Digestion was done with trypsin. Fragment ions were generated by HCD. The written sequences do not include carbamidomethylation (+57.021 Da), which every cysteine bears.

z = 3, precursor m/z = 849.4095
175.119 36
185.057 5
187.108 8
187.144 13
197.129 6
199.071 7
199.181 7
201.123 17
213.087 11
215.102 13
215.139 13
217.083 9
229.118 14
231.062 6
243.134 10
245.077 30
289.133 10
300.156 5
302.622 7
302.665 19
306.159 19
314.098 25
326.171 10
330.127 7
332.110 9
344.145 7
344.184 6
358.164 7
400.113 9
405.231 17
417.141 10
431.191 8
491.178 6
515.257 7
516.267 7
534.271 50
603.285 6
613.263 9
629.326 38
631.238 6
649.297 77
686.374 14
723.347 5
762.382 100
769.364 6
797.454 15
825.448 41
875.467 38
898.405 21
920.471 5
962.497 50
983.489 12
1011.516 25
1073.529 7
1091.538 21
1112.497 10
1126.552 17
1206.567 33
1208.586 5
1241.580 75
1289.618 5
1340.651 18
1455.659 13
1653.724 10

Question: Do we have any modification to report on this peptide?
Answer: Yes, it has acetylation on the N-terminus.

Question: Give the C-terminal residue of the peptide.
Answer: R, that is, arginine.

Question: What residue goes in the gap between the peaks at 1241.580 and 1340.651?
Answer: Taking the difference yields 99.071, in agreement with valine (V), residue mass 99.068.

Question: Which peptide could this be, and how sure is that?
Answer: [Acetyl]-TSIERPVWDDVDESLIDEVMR (confidence 99%)

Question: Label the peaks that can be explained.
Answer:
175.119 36 y1
185.057 5 ?
187.108 8 internal-DV-CO
187.144 13 ?
197.129 6 internal-PV
199.071 7 internal-ES-H2O
199.181 7 ?
201.123 17 internal-SI
213.087 11 b2-H2O
215.102 13 internal-DV
215.139 13 internal-IE-CO
217.083 9 internal-ES
229.118 14 internal-ID
231.062 6 internal-DD
243.134 10 internal-IE
245.077 30 internal-DE
289.133 10 y2-NH3
300.156 5 ?
302.622 7 ?
302.665 19 ?
306.159 19 y2
314.098 25 internal-DES-H2O
326.171 10 b3-H2O
330.127 7 internal-DDV
332.110 9 internal-DES
344.145 7 internal-VDE
344.184 6 b3
358.164 7 ?
400.113 9 ?
405.231 17 y3
417.141 10 internal-WDD
431.191 8 ?
491.178 6 ?
515.257 7 ?
516.267 7 ?
534.271 50 y4
603.285 6 ?
613.263 9 internal-PVWDD
629.326 38 b5
631.238 6 ?
649.297 77 y5
686.374 14 ?
723.347 5 ?
762.382 100 y6
769.364 6 ?
797.454 15 a7
825.448 41 b7
875.467 38 y7
898.405 21 ?
920.471 5 ?
962.497 50 y8
983.489 12 ?
1011.516 25 ?
1073.529 7 y9-H2O
1091.538 21 y9
1112.497 10 ?
1126.552 17 b9
1206.567 33 y10
1208.586 5 ?
1241.580 75 b10
1289.618 5 ?
1340.651 18 b11
1455.659 13 ?
1653.724 10 ?

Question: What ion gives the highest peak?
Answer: The annotation at m/z 762.382 is y6, which stands for the last 6 residues (IDEVMR), charge 1+.

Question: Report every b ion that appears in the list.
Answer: b3, b5, b7, b9, b10 and b11.

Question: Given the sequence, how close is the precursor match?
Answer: The theoretical value, m/z 849.4075, yields a relative error of +2.4 ppm.

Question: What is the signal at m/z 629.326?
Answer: The signal at m/z 629.326 corresponds to b5, namely the first 5 residues (TSIER), charge 1+.